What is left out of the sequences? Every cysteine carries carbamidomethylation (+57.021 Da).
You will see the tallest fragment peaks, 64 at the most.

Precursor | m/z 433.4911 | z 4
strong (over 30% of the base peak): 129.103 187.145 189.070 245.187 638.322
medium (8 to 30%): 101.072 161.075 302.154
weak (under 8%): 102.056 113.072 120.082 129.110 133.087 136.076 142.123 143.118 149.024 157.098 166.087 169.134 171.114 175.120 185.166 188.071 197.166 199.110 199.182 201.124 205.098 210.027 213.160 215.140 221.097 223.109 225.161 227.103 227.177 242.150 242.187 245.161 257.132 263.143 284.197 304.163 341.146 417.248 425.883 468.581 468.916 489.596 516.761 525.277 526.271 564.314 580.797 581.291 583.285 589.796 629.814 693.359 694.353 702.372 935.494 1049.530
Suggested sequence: TLLKPENGGKEFLER [near certain]
Error: -0.6 ppm; Share of listed intensity explained: 39%; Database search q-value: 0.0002; Source protein: Alkaline/neutral invertase (AXG93_2528s2080, A0A176WNW2); Position in protein: 322-336; Measured neutral mass: 1729.935 Da
Peaks accounted for:
| m/z | ion |
|---|---|
| 102.056 | immonium E |
| 120.082 | immonium F |
| 175.120 | y1 |
| 187.145 | a2 |
| 215.140 | b2 |
| 304.163 | y2 |
| 341.146 | int. PEN |
| 417.248 | y3 |
| 425.883 | y11³⁺ |
| 468.581 | y12³⁺ |
| 468.916 | y12³⁺+i |
| 516.761 | y9-NH3²⁺ |
| 525.277 | y9²⁺ |
| 564.314 | y4 |
| 580.797 | y10-H2O²⁺ |
| 583.285 | int. PENGGK |
| 589.796 | y10²⁺ |
| 629.814 | y11-NH3²⁺ |
| 638.322 | y11²⁺ |
| 693.359 | y5 |
| 702.372 | y12²⁺ |
| 935.494 | y8 |
| 1049.530 | y9 |

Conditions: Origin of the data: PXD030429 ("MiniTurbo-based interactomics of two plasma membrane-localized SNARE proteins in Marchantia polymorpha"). The sample derives from Marchantia polymorpha. The peptides result from digestion with trypsin. Instrument: Q Exactive; fragmentation: HCD.